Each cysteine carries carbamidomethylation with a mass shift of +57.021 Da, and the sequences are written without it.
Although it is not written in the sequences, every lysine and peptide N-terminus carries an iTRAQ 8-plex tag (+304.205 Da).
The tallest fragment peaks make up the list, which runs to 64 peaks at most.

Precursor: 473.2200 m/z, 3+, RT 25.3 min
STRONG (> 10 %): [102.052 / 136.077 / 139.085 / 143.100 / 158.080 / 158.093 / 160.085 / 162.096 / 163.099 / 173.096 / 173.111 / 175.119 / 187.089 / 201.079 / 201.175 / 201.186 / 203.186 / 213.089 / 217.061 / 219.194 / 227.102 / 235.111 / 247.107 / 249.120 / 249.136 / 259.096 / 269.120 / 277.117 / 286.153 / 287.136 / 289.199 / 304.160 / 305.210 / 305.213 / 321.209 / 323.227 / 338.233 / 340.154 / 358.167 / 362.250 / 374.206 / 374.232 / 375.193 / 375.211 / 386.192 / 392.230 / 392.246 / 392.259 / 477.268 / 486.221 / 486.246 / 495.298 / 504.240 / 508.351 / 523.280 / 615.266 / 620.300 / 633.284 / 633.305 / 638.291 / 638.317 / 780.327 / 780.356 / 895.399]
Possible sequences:
1. SMDFEEAER (almost certain, 99%)
Chemical formula: C52[13C]7H92N15[15N]O22S
Calculated mass: 1416.6498 Da
Bonds covered: 8 of 8
Source protein: PITH domain-containing protein (TXNL1, A0ABI7YDP3)
Location: 203-211
Measured neutral mass: 1416.638 Da
Residues the ladder does not order: none
Annotation:
158.093: y1-NH3
175.119: y1
286.153: y2-H2O
287.136: y2-NH3
304.160: y2
305.213: intact tag
358.167: y3-NH3
375.193: y3
392.246: b1
486.221: y4-H2O
495.298: a2
504.240: y4
523.280: b2
615.266: y5-H2O
620.300: b3-H2O
633.284: y5
638.317: b3
780.356: y6

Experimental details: Sample: Felis catus. Recorded for this sample: time: 7 days post-infection. The sample was digested using trypsin. Source instrument: TripleTOF 5600.